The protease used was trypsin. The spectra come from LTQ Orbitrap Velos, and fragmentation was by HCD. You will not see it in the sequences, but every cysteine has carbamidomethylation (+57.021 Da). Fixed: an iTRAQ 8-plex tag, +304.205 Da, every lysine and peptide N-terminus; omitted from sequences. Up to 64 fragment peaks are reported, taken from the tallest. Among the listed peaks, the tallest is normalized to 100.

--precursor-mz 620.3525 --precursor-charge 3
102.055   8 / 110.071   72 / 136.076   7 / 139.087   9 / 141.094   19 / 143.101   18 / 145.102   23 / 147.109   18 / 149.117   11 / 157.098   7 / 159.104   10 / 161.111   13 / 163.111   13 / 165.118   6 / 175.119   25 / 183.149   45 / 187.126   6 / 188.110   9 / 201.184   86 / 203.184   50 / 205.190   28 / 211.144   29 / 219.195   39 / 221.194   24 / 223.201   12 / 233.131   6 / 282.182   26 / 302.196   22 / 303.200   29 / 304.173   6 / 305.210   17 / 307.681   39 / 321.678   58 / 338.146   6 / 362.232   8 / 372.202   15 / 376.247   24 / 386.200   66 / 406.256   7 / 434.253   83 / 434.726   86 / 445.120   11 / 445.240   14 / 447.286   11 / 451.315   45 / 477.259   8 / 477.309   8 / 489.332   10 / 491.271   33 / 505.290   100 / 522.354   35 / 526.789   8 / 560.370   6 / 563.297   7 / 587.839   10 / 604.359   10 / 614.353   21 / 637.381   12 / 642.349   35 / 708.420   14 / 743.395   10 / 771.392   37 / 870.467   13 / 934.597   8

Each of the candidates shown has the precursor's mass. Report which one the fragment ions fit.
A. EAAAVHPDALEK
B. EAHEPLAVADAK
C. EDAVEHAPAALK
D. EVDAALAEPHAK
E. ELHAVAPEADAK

Answer: B
Number of matched b and y ions: 4 for A, 13 for B, 2 for C, 3 for D and 5 for E.

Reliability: near certain
Assigned peaks: immonium E 102.055; immonium H 110.071; PL-CO internal 183.149; PL internal 211.144; PLA internal 282.182; cleaved tag 305.210; b3 2+ 321.678; AHE internal 338.146; b4 2+ 386.200; a1 406.256; b1 434.253; b5 2+ 434.726; y1 451.315; b6 2+ 491.271; b2 505.290; y2 522.354; b7 2+ 526.789; precursor-H2O 3+ 614.353; y3 637.381; b3 642.349; y4 708.420; a4 743.395; b4 771.392